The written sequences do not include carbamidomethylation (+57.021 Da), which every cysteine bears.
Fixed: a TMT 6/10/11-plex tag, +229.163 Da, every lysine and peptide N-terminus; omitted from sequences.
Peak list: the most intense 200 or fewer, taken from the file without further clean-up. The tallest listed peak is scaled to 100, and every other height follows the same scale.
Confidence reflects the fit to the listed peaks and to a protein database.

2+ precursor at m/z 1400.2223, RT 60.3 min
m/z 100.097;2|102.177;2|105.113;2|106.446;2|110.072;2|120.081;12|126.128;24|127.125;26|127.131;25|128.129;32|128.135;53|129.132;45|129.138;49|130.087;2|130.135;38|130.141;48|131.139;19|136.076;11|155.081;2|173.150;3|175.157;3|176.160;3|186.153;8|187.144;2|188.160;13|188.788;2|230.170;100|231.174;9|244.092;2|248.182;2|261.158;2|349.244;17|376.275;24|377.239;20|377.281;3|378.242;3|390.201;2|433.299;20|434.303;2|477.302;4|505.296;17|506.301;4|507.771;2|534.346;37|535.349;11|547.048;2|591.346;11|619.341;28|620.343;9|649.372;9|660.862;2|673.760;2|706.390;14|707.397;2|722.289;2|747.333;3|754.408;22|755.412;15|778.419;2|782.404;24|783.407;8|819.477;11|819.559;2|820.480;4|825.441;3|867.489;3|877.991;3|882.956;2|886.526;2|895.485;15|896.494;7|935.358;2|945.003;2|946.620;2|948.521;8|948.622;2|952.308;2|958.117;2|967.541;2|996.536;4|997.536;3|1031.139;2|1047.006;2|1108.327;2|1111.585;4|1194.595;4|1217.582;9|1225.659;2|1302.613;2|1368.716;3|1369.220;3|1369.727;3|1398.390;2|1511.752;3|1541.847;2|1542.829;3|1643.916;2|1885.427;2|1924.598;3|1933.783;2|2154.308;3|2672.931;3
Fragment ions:
| m/z | ion |
|---|---|
| 376.28 | y1 +K |
| 433.30 | y2 +G |
| 534.35 | y3 +T |
| 649.37 | y4 +D |
| 706.39 | y5 +G |
| 819.48 | y6 +L |
| 948.52 | y7 +E |
| 1111.59 | y8 +Y |
| 1541.85 | y12 |
| 377.24 | b1 +F |
| 505.30 | b2 +Q |
| 619.34 | b3 +N |
| 782.40 | b4 +Y |
| 895.49 | b5 +L |
| 996.54 | b6 +T |
| 660.86 | y10-NH3(2+) |
| 1194.60 | b8-CH4SO |
| 349.24 | a1 |
| 477.30 | a2 |
| 591.35 | a3 |
| 754.41 | a4 |
| 867.49 | a5 |
| 261.16 | int. FL |
| 120.08 | imm(F) |
| 136.08 | imm(Y) |
| 230.17 | whole tag |
| 126.13 | reporter ion |
| 127.13 | reporter ion |
| 127.13 | reporter ion |
| 128.13 | reporter ion |
| 128.14 | reporter ion |
| 129.13 | reporter ion |
| 129.14 | reporter ion |
| 130.14 | reporter ion |
| 130.14 | reporter ion |
| 131.14 | reporter ion |
| 231.17 | whole tag isotope |
| 377.28 | y1 isotope |
| 378.24 | b1 isotope |
| 434.30 | y2 isotope |
| 506.30 | b2 isotope |
| 535.35 | y3 isotope |
| 620.34 | b3 isotope |
| 707.40 | y5 isotope |
| 755.41 | a4 isotope |
| 783.41 | b4 isotope |
| 820.48 | y6 isotope |
| 896.49 | b5 isotope |
| 997.54 | b6 isotope |
Possible peptides:
* FQNYLTM(ox)DGFLLYELGDTGK	very strong, 99%
Formula: C123[13C]8H197N25[15N]2O38S | Monoisotopic mass: 2798.4243 Da | Explained intensity: 86% | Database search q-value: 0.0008 | Protein match: Protein disulfide-isomerase TMX3 (Tmx3, Q8BXZ1) | Residues: 231-250 | Taxon: Mus musculus | Measured neutral mass: 2798.430 Da | Stretches of unproven order: M7-D8, G9-L12

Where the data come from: Material from Mus musculus was analysed. Peptides were generated by digestion with trypsin. Tandem mass spectra were obtained on Q Exactive by means of HCD fragmentation.